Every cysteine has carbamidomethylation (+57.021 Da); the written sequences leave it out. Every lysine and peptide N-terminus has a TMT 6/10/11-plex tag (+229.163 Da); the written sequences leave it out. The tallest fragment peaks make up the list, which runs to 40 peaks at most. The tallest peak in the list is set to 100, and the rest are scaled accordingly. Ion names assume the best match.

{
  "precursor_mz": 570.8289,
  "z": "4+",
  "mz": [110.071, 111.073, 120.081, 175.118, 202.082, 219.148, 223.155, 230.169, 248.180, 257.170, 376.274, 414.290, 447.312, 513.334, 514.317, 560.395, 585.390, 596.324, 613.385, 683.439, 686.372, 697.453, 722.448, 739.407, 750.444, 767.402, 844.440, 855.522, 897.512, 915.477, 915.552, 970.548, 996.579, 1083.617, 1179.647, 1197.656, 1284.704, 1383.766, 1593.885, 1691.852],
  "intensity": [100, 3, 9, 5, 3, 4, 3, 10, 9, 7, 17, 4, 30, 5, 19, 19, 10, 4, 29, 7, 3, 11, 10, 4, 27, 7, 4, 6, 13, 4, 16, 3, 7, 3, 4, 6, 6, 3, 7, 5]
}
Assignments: 376.274 y1 +K, 447.312 y2 +A, 560.395 y3 +L, 697.453 y4 +H, 855.522 y6 +GT, 970.548 y7 +D, 1284.704 y10 +SNI, 1383.766 y11 +V, 514.317 b3 +GLN, 613.385 b4 +V, 750.444 b5 +H, 897.512 b6 +F, 996.579 b7 +V, 1083.617 b8 +S, 1197.656 b9 +N, 1179.647 b9-H2O, 585.390 a4, 722.448 a5, 202.082 internal-SN, 110.071 imm H, 120.081 imm F, 230.169 whole tag, 111.073 imm H 13C
Putative peptide: GLNVHFVSNIDGTHLAK (near certain)
Modified residues: only the fixed ones; Chemical formula: C97[13C]8H168N26[15N]2O28; Calculated monoisotopic mass: 2279.2792 Da; Mass error: +3.2 ppm; Explained intensity: 78%; Protein: Glucose-6-phosphate isomerase (NEMVEDRAFT_v1g189712, A7SGU1); Position in protein: 178-194; Residues the ladder does not order: G1-N3, G12-T13

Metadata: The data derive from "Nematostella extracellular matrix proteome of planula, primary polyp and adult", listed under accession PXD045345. The sample originates from Nematostella vectensis. Recorded for this sample: material: decellularized mesoglea (extracellular matrix). The digesting enzyme was trypsin. Tandem mass spectra were obtained on Q Exactive.